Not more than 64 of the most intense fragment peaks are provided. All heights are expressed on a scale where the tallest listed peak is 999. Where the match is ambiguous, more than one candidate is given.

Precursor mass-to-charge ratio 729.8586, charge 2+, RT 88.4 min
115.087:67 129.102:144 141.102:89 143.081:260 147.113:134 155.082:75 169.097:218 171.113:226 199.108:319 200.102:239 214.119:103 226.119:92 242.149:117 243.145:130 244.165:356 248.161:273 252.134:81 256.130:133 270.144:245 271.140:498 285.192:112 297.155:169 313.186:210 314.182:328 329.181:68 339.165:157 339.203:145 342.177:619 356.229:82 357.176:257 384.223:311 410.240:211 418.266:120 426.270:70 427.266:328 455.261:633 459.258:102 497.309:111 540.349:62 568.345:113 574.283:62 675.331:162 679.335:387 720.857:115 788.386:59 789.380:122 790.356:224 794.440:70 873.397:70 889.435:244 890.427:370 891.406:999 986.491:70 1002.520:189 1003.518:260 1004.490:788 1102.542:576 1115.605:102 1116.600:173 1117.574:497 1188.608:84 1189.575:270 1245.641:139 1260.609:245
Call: no peptide assigned
Neutral mass: 1457.703 Da

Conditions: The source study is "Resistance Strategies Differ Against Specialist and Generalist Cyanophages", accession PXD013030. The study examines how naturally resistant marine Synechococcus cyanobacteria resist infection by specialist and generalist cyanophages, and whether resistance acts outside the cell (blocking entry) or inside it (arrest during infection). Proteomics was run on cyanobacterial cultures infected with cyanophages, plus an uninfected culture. Recorded for this sample: organism: Synechococcus; treatment: uninfected. The proteins were cleaved with trypsin. The instrument in this experiment was Q Exactive; ions were fragmented by HCD.